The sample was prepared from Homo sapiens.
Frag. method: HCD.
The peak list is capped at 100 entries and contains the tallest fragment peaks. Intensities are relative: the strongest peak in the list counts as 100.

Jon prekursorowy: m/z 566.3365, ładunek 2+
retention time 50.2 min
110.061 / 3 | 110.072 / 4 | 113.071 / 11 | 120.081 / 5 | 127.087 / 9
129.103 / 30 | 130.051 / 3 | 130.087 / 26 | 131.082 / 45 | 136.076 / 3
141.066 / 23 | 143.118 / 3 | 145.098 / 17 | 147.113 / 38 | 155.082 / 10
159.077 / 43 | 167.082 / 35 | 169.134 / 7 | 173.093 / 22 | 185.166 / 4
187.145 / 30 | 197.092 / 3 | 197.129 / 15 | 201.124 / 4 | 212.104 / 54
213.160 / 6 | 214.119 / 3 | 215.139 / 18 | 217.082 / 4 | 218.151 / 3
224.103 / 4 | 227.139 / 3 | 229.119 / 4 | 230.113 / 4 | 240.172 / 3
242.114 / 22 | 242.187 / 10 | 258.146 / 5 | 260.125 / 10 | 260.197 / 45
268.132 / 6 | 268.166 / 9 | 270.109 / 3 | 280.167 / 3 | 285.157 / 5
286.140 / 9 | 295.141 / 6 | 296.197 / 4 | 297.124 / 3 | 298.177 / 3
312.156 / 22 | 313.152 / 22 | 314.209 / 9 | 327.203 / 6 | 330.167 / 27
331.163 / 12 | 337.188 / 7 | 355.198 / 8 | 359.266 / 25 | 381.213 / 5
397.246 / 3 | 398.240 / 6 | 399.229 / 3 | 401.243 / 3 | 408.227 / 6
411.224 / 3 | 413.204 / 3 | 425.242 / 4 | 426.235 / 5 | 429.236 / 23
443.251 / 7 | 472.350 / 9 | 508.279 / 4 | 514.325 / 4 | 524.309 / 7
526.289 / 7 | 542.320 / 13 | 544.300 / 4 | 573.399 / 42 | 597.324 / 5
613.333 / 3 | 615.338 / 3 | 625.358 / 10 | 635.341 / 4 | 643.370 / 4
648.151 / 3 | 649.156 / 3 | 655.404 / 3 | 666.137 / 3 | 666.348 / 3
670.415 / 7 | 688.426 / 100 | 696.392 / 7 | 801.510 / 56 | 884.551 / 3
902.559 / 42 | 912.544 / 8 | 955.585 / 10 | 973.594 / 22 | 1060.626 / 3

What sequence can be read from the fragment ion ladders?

Neutral precursor mass: 1130.658 Da, from m/z 566.3365 at charge 2+.

Here is the y series, read from the C-terminus and starting from water plus a proton (19.018):
y1 147.113: +128.095 = K
y2 260.197: +113.084 = L/I
y3 359.266: +99.069 = V
y4 472.350: +113.084 = L/I
y5 573.399: +101.049 = T
y6 688.426: +115.027 = D
y7 801.510: +113.084 = L/I
y8 902.559: +101.049 = T
y9 973.594: +71.035 = A
y10 1060.626: +87.032 = S
From: last y ion; to: whole peptide (MH+); difference: 71.04 = A

We read the b series from the N-terminus, starting from a proton (1.007):
b2 159.077: +158.070 = possibly A + S, or G + T (order not shown)
b3 230.113: +71.036 = A
b4 331.163: +101.050 = T

matched_peptide = ASATLDTLVLK; calculated_mass = 1130.655 Da. Note that the steps do not separate L from I.

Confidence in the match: 99%
Peak identities: {"y1": 147.113, "y2": 260.197, "y3": 359.266, "y4": 472.350, "y5": 573.399, "y6": 688.426, "y7": 801.510, "y8": 902.559, "y9": 973.594, "y10": 1060.626, "b2": 159.077, "b3": 230.113, "b4": 331.163, "y1-H2O": 129.103, "y1-NH3": 130.087, "y2-H2O": 242.187, "y6-H2O": 670.415, "y8-H2O": 884.551, "y9-H2O": 955.585, "b2-H2O": 141.066, "b3-H2O": 212.104, "b4-H2O": 313.152, "b5-H2O": 426.235, "a2": 131.082, "int AT-CO": 145.098, "int AT-H2O": 155.082, "int AT": 173.093, "int LV-CO": 185.166, "int TL-CO": 187.145, "int TL-H2O": 197.129, "int LD-CO": 201.124, "int LV": 213.160, "int TL": 215.139, "int DT": 217.082, "int LD": 229.119, "int SAT-H2O": 242.114, "int SAT": 260.125, "int TLV-H2O": 296.197, "int TLD-H2O": 312.156, "int TLV": 314.209, "int TLD": 330.167, "int DTLV": 429.236, "int LDTL": 443.251}